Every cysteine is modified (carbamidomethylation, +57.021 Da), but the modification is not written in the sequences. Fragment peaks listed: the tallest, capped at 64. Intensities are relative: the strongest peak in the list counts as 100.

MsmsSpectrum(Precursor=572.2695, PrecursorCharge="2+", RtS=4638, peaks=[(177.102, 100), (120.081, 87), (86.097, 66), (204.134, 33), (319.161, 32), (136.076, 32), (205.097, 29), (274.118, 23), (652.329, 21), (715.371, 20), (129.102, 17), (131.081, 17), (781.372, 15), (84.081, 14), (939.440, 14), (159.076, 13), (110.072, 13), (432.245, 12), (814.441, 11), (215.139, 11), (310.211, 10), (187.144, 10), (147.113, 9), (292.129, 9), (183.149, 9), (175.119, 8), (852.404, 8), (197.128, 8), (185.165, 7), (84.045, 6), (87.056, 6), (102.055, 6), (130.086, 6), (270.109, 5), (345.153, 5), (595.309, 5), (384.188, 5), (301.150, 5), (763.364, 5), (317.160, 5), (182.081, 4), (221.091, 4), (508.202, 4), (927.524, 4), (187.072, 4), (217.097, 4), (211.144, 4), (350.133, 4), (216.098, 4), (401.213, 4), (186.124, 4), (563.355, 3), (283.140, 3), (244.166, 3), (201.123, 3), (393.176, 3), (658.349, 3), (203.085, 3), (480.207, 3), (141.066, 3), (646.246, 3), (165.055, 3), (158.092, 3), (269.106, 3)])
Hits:
  GFSAEGYIDGK 0.99
Modifications: none | Precursor mass error: +0.0 ppm | Intensity explained: 76% | Bond coverage: 9 of 10 | Residues the ladder does not order: G1-F2
Marked peaks: [(84.045, "immonium E-18"), (84.081, "immonium K-17"), (86.097, "immonium L/I"), (102.055, "immonium E"), (120.081, "immonium F"), (129.102, "y1-18"), (130.086, "y1-17"), (131.081, "int SA-28"), (136.076, "immonium Y"), (141.066, "int SA-18"), (147.113, "y1"), (159.076, "int SA"), (177.102, "a2"), (186.124, "y2-18"), (187.072, "int EG"), (204.134, "y2"), (205.097, "b2"), (221.091, "int GY"), (274.118, "b3-18"), (292.129, "b3"), (301.150, "y3-18"), (319.161, "y3"), (345.153, "b4-18"), (350.133, "int EGY"), (432.245, "y4"), (595.309, "y5"), (652.329, "y6"), (763.364, "y7-18"), (781.372, "y7"), (852.404, "y8"), (939.440, "y9")]

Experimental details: organism=Glycine max. The sample: material: leaf; setting: growth chamber, vermiculite; time: 28 days after planting. Digested with trypsin. Which instrument? Q Exactive HF.